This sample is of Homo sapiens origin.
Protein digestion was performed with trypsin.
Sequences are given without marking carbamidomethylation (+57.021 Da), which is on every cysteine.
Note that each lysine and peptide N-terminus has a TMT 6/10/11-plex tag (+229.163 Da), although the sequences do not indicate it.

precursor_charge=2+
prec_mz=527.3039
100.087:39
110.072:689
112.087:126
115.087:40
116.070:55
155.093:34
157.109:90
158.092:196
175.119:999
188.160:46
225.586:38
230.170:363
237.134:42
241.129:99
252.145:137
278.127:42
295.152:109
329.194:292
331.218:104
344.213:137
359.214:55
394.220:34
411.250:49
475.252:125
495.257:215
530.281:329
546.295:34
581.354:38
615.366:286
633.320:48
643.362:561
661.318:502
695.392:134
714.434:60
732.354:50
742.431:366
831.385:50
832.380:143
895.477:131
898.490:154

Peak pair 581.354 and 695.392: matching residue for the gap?
The gap is 114.038, which matches asparagine (N), residue mass 114.043.

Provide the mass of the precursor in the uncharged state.
In daltons, 1052.593, from (m/z − 1.00728) × 2.

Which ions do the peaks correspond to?
110.072 [immonium H], 112.087 [immonium R-NH3], 157.109 [y1-H2O], 158.092 [y1-NH3], 175.119 [y1], 230.170 [whole tag], 237.134 [int VH], 295.152 [y2-NH3], 331.218 [a1], 359.214 [b1], 394.220 [y3-NH3], 411.250 [y3], 530.281 [b3], 581.354 [y5], 615.366 [a4], 643.362 [b4], 695.392 [y6], 714.434 [a5], 742.431 [b5]

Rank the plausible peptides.
ENGIVHR 98%

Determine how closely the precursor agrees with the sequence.
m/z (calc) = 527.3038; error = +0.3 ppm.

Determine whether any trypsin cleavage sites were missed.
The peptide contains none.

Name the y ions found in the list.
y1, y3, y5 and y6.

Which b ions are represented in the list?
b1, b3, b4 and b5.